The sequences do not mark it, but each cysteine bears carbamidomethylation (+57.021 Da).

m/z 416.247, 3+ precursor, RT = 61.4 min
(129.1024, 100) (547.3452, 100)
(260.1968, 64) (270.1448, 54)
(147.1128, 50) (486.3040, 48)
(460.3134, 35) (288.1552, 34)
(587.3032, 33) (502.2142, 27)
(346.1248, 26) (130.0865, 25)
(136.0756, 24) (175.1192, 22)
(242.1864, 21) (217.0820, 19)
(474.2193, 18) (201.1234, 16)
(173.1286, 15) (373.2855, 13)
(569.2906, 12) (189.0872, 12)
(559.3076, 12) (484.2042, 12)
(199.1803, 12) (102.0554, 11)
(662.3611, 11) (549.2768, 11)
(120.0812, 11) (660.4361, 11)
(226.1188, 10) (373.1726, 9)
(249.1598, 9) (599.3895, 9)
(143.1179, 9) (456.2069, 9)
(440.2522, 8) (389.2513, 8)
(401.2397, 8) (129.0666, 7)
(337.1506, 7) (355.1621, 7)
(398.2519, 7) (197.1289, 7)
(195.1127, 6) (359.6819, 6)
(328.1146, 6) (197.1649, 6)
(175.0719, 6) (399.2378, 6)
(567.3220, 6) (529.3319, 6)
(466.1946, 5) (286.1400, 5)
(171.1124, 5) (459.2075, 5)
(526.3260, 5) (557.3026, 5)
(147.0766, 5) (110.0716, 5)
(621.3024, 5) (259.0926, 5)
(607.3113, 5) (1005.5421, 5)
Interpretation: IKSEEISSIIK
Est. probability: 99%
Not ruled out: none close
Mods: none; Formula: C55H99N13O19; Calculated mass: 1245.7180 Da; Backbone bonds with an ion: 7 of 10; Organism: Helicobacter cinaedi
Peak assignments: 102.0554 (immonium E); 129.1024 (y1-H2O); 130.0865 (y1-NH3); 147.1128 (y1); 242.1864 (b2); 260.1968 (y2); 270.1448 (internal-ISS-H2O); 288.1552 (internal-ISS); 328.1146 (internal-SEE-H2O); 346.1248 (internal-SEE); 401.2397 (internal-ISSI); 440.2522 (b4-H2O); 459.2075 (internal-SEEI); 460.3134 (y4); 474.2193 (internal-KSEE); 529.3319 (y5-H2O); 547.3452 (y5); 559.3076 (a5); 567.3220 (y10²⁺); 569.2906 (b5-H2O); 587.3032 (b5); 1005.5421 (y9)

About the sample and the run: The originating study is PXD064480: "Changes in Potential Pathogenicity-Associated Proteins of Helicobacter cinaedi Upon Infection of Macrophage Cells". The sample was obtained from Helicobacter cinaedi CCUG 18818 = ATCC BAA-847. The sample: strain: ATCC BAA-847. Cleaved with trypsin. Mass spectrometer: Q Exactive HF.